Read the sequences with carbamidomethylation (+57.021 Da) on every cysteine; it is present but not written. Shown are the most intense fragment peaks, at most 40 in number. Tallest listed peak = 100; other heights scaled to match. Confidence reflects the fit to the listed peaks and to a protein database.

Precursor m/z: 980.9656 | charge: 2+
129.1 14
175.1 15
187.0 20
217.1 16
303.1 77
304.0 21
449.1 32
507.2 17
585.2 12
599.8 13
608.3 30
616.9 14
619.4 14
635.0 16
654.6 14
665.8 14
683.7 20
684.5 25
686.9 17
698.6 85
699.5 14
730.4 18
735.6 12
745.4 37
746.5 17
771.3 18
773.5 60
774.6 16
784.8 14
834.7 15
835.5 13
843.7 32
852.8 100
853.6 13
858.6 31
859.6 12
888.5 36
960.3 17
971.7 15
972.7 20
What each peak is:
y1-18	129.1
b2	187.0
y5	507.2
y6	608.3
y13^2	686.9
y14^2	730.4
y7	745.4
y7 isotope	746.5
y16^2	852.8
y8	858.6
y8 isotope	859.6
y9	971.7
Best candidate: GEAPFSTDANLLHTSSEGK
Confidence: secure
Alternatives: none in contention
Mods: none
Molecular formula: C83H129N23O32
Precursor error: -0.4 ppm
Matched intensity: 33%
Bond coverage: 9 of 18
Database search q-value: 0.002
Source protein: Argininosuccinate synthase (argG, A0A7Y7UQN2)
Precursor neutral mass: 1959.917 Da

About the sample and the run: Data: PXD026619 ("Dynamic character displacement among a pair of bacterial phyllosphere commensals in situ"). The study covers Rhizobium sp. Leaf68 and Sphingomonas sp. Leaf257. Digested with trypsin. Instrument: Orbitrap Fusion; fragmentation: HCD. Fragment masses are of low resolution, good to about 0.5 m/z.